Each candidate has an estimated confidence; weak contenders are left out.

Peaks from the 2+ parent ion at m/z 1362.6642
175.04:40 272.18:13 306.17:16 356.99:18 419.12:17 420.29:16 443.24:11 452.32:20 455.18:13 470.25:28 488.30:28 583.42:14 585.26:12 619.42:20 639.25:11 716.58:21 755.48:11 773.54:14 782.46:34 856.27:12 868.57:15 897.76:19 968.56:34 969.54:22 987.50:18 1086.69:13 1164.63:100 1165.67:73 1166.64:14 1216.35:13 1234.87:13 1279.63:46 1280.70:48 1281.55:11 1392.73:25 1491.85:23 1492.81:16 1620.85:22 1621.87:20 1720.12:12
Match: IGTSEIDGMTVEVIDPVADYAELMR
ID confidence: secure
Modifications: none | Intensity explained: 72% | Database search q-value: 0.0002 | Protein: phosphoglucomutase (alpha-D-glucose-1,6-bisphosphate-dependent) (pgm, A0A2N9AQ57) | Protein's organism: Methylorubrum extorquens | Precursor neutral mass: 2723.314 Da | Order not shown by the fragments: I1-T3, S4-E5, I6-D7, M9-V11, P16-V17, A18-D19, A21-E22
Peak identities: y10 (1164.63), y10 iso1 (1165.67), y11 (1279.63), y1 (175.04), y6 (782.46), y8 (968.56), b5 (488.30), b5-H2O (470.25), y12 (1392.73), y13 (1491.85), y8 iso1 (969.54), y14 (1620.85), b7 (716.58), y14 iso1 (1621.87), y5 (619.42), b10-H2O (987.50), y3 (419.12), y13 iso1 (1492.81), y2 (306.17), b6-H2O (583.42), b8 (773.54), b3 (272.18), b11-H2O (1086.69), b8-H2O (755.48)

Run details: Sample source (organism): Methylorubrum extorquens PA1. Recorded for this sample: strain: PA1; material: bacterial cells. Protease for the digest: trypsin. The instrument in this experiment was Orbitrap Fusion; ions were fragmented by HCD. MS2 resolution: low (0.5 m/z tolerance).